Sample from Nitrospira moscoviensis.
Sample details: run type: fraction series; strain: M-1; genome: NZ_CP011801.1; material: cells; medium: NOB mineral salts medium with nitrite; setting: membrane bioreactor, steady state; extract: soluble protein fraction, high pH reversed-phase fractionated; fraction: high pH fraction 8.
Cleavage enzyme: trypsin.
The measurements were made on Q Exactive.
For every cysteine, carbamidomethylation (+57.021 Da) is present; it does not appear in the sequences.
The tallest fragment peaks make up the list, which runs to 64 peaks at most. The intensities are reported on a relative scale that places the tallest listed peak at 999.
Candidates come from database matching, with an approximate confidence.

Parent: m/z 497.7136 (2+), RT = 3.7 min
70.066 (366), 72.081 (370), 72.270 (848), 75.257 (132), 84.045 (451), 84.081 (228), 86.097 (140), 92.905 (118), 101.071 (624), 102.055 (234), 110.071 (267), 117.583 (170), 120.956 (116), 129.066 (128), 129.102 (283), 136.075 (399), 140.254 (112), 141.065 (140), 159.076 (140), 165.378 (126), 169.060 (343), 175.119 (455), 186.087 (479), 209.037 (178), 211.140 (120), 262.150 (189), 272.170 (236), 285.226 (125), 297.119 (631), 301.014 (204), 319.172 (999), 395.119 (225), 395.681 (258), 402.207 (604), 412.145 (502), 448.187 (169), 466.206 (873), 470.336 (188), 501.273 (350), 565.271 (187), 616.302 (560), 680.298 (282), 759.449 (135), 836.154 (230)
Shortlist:
* EGQDVM(ox)GSR (confident, 99%)
Mods: oxidation on M6
Formula: C37H63N13O17S
Theoretical neutral mass: 993.4186 Da
Precursor mass error: -5.9 ppm
Bonds covered: 6 of 8
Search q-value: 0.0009
Protein match: Protein RecA (recA, A0A0K2GE94)
Position in protein: 235-243
Observed mass: 993.413 Da
Annotated peaks: 72.081: imm. V, 84.045: imm. E-H2O, 101.071: imm. Q, 102.055: a(1), 159.076: a(2), 169.060: b(2)-H2O, 175.119: y(1), 262.150: y(2), 297.119: b(3)-H2O, 319.172: y(3), 395.681: y(7)-H2O++, 402.207: y(4)-CH4SO, 412.145: b(4)-H2O, 466.206: y(4), 501.273: y(5)-CH4SO, 565.271: y(5), 616.302: y(6)-CH4SO, 680.298: y(6)